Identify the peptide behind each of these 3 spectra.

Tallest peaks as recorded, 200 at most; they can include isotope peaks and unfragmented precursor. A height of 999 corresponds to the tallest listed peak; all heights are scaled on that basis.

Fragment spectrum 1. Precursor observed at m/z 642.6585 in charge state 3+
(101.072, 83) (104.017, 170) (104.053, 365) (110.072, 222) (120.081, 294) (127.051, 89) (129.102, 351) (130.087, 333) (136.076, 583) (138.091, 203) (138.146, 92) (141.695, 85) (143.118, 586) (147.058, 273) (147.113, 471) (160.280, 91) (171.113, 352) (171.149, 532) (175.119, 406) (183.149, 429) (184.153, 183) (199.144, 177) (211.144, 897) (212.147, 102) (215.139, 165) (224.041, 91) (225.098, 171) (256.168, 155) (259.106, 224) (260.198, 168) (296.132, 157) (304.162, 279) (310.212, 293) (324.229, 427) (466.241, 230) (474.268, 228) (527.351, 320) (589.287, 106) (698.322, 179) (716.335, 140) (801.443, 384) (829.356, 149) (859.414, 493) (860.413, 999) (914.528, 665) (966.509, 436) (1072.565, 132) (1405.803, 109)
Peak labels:
y1 147.11
y2 260.20
y8 966.51
b2 225.10
b3 296.13
b5 466.24
b7 716.34
y1-18 129.10
y1-17 130.09
b7-18 698.32
b8-18 829.36
Q immonium 101.07
M immonium 104.05
H immonium 110.07
Y immonium 136.08
Candidates, best first:
* SHAVAYSMIGC[+71.0371]QLAYLK (0.90)

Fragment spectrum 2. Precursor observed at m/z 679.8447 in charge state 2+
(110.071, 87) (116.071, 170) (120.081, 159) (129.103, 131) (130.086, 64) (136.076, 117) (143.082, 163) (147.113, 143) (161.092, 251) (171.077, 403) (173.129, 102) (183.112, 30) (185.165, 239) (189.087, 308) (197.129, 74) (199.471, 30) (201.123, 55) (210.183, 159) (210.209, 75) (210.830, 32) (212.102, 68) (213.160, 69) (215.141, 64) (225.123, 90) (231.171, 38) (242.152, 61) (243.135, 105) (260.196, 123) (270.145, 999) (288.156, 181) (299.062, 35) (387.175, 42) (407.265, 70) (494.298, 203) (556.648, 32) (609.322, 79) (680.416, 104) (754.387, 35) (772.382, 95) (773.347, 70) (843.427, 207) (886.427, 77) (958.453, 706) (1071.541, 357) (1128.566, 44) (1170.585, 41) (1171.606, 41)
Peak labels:
y1 147.11
y2 260.20
y3 407.27
y4 494.30
y5 609.32
y6 772.38
y7 843.43
y8 958.45
y9 1071.54
b2 189.09
b3 288.16
y1-18 129.10
y1-17 130.09
b2-18 171.08
b3-18 270.15
a2 161.09
internal TV-28 173.13
internal TV-18 183.11
internal VI-28 185.17
internal TV 201.12
internal VI 213.16
F immonium 120.08
Y immonium 136.08
Candidates, best first:
* STVIDAYDSFLK (0.99)

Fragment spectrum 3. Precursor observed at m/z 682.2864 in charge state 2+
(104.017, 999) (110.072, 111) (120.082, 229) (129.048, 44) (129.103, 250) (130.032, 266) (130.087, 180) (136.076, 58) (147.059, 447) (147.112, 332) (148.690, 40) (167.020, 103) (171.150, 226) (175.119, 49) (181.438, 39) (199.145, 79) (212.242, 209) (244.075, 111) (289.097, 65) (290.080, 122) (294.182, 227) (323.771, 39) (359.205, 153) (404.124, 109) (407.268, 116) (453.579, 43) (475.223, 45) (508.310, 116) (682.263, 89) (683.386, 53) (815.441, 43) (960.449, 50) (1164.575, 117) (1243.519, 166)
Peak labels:
y1 147.11
y2 294.18
y3 407.27
y4 508.31
y7 960.45
b2 290.08
b3 404.12
y1-18 129.10
y1-17 130.09
a1 147.06
F immonium 120.08
Y immonium 136.08
Candidates, best first:
* C[+71.0371]DNC[+71.0371]DYTLFK (0.90)

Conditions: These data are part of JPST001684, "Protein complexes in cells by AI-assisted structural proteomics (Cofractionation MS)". Sampled organism(s): Bacillus subtilis subsp. subtilis str. 168. Protein cleavage by trypsin. Which instrument? Q Exactive.